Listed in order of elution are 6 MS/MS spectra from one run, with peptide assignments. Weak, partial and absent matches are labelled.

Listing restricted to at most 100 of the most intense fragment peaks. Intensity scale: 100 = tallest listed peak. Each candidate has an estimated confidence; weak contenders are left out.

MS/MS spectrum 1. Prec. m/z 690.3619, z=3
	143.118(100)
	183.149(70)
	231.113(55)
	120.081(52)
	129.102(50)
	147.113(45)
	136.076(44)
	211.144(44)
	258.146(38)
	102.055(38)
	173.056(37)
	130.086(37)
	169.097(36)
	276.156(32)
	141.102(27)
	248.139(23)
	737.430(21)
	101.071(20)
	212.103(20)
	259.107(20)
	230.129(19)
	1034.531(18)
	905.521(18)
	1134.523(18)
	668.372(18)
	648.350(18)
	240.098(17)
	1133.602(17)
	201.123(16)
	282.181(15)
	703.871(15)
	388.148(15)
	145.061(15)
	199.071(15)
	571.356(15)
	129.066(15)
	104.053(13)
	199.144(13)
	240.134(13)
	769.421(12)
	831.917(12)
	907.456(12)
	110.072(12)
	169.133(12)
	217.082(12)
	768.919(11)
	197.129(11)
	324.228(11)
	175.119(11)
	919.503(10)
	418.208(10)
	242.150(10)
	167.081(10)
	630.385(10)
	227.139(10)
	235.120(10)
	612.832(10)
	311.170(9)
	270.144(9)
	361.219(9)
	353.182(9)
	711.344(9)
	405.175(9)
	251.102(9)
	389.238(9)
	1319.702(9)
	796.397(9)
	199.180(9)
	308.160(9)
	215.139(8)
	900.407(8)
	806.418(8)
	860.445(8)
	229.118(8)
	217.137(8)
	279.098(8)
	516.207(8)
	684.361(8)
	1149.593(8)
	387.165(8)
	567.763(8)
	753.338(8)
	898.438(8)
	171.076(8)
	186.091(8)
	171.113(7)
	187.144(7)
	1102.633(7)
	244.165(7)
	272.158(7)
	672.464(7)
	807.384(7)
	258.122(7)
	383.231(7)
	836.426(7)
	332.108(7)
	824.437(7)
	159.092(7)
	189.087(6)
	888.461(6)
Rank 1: QFEQLQAAIH(+57.02)TDLGALEK
Confidence: speculative
Competing matches: QFEQLQAAIHTD(+57.02)LGALEK - speculative
Localization is not certain.
Labelled peaks (first sequence): a1 at 101.071, imm. E at 102.055, imm. H at 110.072, imm. F at 120.081, y1-H2O at 129.102, y1-NH3 at 130.086, y1 at 147.113, LGA internal at 242.150, a2 at 248.139, b2-H2O at 258.122, y2-H2O at 258.146, b2-NH3 at 259.107, y2 at 276.156, b3-H2O at 387.165, b3-NH3 at 388.148, y3 at 389.238, b3 at 405.175, b4-NH3 at 516.207, y11²⁺ at 612.832, y6 at 630.385, y12²⁺ at 648.350, precursor-H2O³⁺ at 684.361, y13-NH3²⁺ at 703.871, b12-H2O²⁺ at 711.344, y14²⁺ at 768.919, y14²⁺+i at 769.421, b14-H2O²⁺ at 796.397, y15-NH3²⁺ at 824.437, b15-H2O²⁺ at 831.917, b16-H2O²⁺ at 888.461, b8-H2O at 898.438

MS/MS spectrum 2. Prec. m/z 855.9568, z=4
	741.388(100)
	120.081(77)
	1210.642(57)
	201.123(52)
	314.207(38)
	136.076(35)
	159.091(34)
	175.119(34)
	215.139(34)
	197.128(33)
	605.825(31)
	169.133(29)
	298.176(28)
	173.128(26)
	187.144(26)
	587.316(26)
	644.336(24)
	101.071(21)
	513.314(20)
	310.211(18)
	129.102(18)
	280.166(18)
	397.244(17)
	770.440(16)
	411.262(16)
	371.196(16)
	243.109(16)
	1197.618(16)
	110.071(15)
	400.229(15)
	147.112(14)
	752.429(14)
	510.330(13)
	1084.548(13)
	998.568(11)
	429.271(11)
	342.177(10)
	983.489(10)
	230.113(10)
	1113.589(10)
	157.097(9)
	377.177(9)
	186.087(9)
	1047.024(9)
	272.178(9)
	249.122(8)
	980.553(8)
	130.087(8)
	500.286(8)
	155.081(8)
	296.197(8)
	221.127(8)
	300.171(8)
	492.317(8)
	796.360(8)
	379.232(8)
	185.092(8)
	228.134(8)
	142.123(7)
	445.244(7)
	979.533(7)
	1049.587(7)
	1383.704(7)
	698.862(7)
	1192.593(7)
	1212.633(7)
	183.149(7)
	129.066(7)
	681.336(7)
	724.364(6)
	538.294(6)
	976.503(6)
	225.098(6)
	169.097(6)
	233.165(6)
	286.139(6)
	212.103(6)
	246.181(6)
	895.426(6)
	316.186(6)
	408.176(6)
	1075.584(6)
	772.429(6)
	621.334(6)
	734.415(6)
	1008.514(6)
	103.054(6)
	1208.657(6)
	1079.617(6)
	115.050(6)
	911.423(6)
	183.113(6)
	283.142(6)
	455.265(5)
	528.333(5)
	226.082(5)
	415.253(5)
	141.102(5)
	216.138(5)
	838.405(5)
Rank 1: ITLTVGGQPVTFLVDTGAQHSVLTQNPGPLSDR with an M+2 precursor
Confidence: good
Competing matches: none
Mods: none
Labelled peaks: imm. Q at 101.071, imm. H at 110.071, imm. F at 120.081, y1 at 175.119, a2 at 187.144, b2-H2O at 197.128, TGA-H2O internal at 212.103, b2 at 215.139, TGA internal at 230.113, GGQ internal at 243.109, PVT-H2O internal at 280.166, GQP internal at 283.142, LTV-H2O internal at 296.197, PVT internal at 298.176, b3-H2O at 310.211, LTV internal at 314.207, TLT internal at 316.186, VGGQ internal at 342.177, y7²⁺ at 371.196, y3 at 377.177, b4-H2O at 411.262, TLTV internal at 415.253, b4 at 429.271, PVTF internal at 445.244, b5-H2O at 510.330, b5 at 528.333, y5 at 587.316, y6 at 644.336, y7-NH3 at 724.364, y7 at 741.388, b8-H2O at 752.429, b8 at 770.440, y8-NH3 at 838.405, y9 at 983.489, b11-H2O at 1049.587, y10 at 1084.548, y11 at 1197.618, y13 at 1383.704

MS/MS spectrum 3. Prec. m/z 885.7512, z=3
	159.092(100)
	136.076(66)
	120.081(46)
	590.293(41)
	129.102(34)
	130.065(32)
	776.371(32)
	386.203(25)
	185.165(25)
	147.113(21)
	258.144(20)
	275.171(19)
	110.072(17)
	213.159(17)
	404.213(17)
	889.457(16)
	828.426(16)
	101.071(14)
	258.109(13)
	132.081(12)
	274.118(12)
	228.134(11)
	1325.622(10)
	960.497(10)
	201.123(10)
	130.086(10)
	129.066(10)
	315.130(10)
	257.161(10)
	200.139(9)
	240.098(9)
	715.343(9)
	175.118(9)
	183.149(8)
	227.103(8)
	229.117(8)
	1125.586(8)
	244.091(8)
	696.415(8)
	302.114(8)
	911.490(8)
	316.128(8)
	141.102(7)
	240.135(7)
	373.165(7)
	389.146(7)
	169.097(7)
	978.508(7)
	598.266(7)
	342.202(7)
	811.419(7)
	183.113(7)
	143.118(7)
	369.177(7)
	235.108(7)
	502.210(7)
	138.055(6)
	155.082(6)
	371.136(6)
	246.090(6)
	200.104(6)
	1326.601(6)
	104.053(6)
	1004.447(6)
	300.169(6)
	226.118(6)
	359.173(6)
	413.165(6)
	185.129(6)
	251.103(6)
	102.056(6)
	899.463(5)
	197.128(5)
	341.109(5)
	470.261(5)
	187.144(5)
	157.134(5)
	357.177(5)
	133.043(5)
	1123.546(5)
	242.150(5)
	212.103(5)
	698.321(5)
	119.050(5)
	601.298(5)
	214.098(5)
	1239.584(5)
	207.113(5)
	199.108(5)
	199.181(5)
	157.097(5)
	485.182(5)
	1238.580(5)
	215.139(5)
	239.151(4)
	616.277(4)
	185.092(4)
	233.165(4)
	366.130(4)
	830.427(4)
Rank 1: LVEQMNIAQDWSDYALWWEQK with an M+2 precursor
Confidence: firm
Competing matches: none
Mods: none
Labelled peaks: imm. Q at 101.071, imm. E at 102.056, imm. M at 104.053, y1-H2O at 129.102, y1-NH3 at 130.086, imm. Y at 136.076, y1 at 147.113, IA-CO internal at 157.134, imm. W at 159.092, IA internal at 185.129, a2 at 185.165, AQ internal at 200.104, NI-CO internal at 200.139, VE-CO internal at 201.123, YA-CO internal at 207.113, b2 at 213.159, NI internal at 228.134, VE internal at 229.117, YA internal at 235.108, EQ-H2O internal at 240.098, QD internal at 244.091, MN internal at 246.090, y2-H2O at 257.161, EQ internal at 258.109, y2-NH3 at 258.144, WS internal at 274.118, y2 at 275.171, LW internal at 300.169, DW internal at 302.114, AQD internal at 315.130, WE internal at 316.128, b3 at 342.202, VEQ internal at 357.177, MNI internal at 359.173, SDY internal at 366.130, EQM-H2O internal at 371.136, WW internal at 373.165, y3-H2O at 386.203, EQM internal at 389.146, y3 at 404.213, b4 at 470.261, WWE internal at 502.210, y4 at 590.293, b5 at 601.298, b6-NH3 at 698.321, b6 at 715.343, y5 at 776.371, b7 at 828.426, y6 at 889.457, b8 at 899.463, y7 at 960.497, y8 at 1123.546, y9 at 1238.580, y9+i at 1239.584, y10 at 1325.622

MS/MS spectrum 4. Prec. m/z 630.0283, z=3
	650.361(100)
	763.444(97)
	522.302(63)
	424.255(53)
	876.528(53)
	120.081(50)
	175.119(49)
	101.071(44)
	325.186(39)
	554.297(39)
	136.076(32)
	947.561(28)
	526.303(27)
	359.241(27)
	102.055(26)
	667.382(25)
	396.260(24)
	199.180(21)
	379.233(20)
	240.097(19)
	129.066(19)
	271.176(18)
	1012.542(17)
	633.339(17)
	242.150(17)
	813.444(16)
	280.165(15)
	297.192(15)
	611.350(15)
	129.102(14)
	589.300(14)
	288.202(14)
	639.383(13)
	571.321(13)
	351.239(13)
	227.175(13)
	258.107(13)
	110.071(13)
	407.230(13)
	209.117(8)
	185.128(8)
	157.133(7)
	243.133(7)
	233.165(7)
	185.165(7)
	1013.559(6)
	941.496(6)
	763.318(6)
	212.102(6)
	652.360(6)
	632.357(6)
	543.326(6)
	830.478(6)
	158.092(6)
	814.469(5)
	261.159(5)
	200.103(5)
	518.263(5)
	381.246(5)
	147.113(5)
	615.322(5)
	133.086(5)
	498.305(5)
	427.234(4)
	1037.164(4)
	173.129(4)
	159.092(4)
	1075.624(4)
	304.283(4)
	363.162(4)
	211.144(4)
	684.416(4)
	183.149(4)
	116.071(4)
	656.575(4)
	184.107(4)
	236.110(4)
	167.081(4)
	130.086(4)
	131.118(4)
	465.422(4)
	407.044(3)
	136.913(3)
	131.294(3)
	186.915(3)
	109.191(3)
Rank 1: (+57.02)-GPLVFLEQALIQYALR
Confidence: fair
Competing matches: none
Labelled peaks: imm. Q at 101.071, imm. E at 102.055, imm. F at 120.081, imm. Y at 136.076, AL-CO internal at 157.133, y1-NH3 at 158.092, y1 at 175.119, PL-CO internal at 183.149, a2 at 184.107, AL internal at 185.128, LI-CO internal at 199.180, QA internal at 200.103, PL internal at 211.144, b2 at 212.102, LI internal at 227.175, FL-CO internal at 233.165, EQ-H2O internal at 240.097, IQ internal at 242.150, LE internal at 243.133, EQ internal at 258.107, FL internal at 261.159, y2-NH3 at 271.176, y2 at 288.202, a3 at 297.192, b3 at 325.186, y3 at 359.241, a4 at 396.260, b4 at 424.255, FLEQ internal at 518.263, y4 at 522.302, a5 at 543.326, b5 at 571.321, y5-NH3 at 633.339, y5 at 650.361, b6 at 684.416, y6 at 763.444, b7 at 813.444, y14-NH3²⁺ at 830.478, y7 at 876.528, b8 at 941.496, y8 at 947.561, b9 at 1012.542, y9 at 1075.624

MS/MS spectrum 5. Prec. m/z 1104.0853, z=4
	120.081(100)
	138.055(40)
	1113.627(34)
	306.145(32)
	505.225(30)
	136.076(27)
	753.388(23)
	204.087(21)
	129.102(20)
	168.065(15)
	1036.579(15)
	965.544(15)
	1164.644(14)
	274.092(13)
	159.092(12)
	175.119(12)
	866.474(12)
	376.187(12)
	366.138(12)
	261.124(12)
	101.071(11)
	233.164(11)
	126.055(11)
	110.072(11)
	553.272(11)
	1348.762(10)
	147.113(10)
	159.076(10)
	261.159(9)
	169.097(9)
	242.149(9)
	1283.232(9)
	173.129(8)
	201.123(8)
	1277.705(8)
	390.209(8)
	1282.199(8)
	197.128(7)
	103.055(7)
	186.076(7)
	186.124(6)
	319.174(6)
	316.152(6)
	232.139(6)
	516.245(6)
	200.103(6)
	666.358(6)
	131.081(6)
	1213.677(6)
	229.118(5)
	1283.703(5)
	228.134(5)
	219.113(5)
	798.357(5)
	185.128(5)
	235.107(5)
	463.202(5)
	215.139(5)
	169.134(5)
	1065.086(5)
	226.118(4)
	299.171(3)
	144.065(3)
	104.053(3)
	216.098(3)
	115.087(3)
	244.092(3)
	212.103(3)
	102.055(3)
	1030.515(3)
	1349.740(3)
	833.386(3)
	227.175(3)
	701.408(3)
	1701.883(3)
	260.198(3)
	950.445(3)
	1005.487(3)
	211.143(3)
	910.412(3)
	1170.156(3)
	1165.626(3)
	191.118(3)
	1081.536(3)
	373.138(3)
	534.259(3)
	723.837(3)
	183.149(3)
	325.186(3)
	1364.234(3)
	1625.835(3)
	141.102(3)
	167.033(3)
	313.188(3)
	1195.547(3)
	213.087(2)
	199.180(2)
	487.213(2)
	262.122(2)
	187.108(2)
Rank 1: SAFLDSSTLQLFFDLYHSIPPSFSPLVLSC(+57.02)LVQIASVRR with an M+2 precursor
Confidence: good
Competing matches: none
Mods: carbamidomethylation on C30
Labelled peaks: imm. Q at 101.071, imm. H at 110.072, imm. F at 120.081, a2 at 131.081, imm. Y at 136.076, b2 at 159.076, y1 at 175.119, b3 at 306.145, QIA internal at 313.188, LDS internal at 316.152, FLD internal at 376.187, b5-H2O at 516.245, b5 at 534.259, y12²⁺ at 701.408, y19²⁺ at 1065.086, y20²⁺ at 1113.627, y21²⁺ at 1170.156, y22²⁺ at 1213.677, y23²⁺ at 1282.199

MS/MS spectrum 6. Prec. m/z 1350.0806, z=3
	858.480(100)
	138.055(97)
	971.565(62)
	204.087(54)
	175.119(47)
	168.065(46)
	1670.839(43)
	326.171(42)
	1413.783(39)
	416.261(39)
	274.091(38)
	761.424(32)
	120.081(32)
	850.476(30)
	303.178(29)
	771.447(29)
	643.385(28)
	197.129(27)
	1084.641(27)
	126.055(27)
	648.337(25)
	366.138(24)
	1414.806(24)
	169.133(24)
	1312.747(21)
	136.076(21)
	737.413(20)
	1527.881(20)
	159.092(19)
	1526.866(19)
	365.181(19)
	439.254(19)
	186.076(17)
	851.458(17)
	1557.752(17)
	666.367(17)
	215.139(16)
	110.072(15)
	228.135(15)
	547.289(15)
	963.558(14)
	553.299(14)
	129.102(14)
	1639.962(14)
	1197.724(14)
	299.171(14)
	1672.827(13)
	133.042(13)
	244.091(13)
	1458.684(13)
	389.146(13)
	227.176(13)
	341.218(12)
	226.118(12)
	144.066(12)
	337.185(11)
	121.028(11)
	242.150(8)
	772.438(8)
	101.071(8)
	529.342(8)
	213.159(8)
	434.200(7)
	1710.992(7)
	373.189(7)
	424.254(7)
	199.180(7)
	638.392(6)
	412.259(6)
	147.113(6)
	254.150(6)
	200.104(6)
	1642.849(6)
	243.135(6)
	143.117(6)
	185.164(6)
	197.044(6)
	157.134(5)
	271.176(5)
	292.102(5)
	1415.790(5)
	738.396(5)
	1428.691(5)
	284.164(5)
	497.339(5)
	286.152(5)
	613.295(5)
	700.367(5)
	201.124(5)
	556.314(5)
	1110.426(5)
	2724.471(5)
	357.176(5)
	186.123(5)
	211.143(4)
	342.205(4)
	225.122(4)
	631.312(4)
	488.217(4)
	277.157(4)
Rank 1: LVC(+57.02)LDVSENRLEELPVELGGLALLTDLLLSQNLLQR with an M+2 precursor
Confidence: firm
Competing matches: none
Mods: carbamidomethylation on C3
Labelled peaks: imm. Q at 101.071, imm. C(cam) at 133.042, y1 at 175.119, a2 at 185.164, b2 at 213.159, LGG internal at 228.135, GLA internal at 242.150, y2-NH3 at 286.152, GGLA internal at 299.171, y2 at 303.178, PVE internal at 326.171, NLL internal at 341.218, ELGG internal at 357.176, b3 at 373.189, C(+57.02)LD internal at 389.146, y3 at 416.261, ELPV internal at 439.254, VC(+57.02)LD internal at 488.217, y4 at 529.342, PVELGG internal at 553.299, y5 at 643.385, b6 at 700.367, y6 at 771.447, y7 at 858.480, y8 at 971.565, y9 at 1084.641, y10 at 1197.724, y11 at 1312.747, y12 at 1413.783, b12 at 1428.691, y13 at 1526.866, y13+i at 1527.881, b13 at 1557.752, y14 at 1639.962, a14 at 1642.849, b14 at 1670.839, y15 at 1710.992

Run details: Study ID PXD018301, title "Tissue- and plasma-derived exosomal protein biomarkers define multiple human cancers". The study covers Homo sapiens and Mus musculus. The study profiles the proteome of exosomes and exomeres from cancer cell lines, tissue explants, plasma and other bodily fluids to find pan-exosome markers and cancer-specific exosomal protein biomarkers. Experimental condition: strain: Pan02 (pancreatic cancer cell line); material: exosomes from cell culture supernatant; extract: sequential ultracentrifugation, tryptic digest. Digestion protease: trypsin. The fragments were produced by HCD.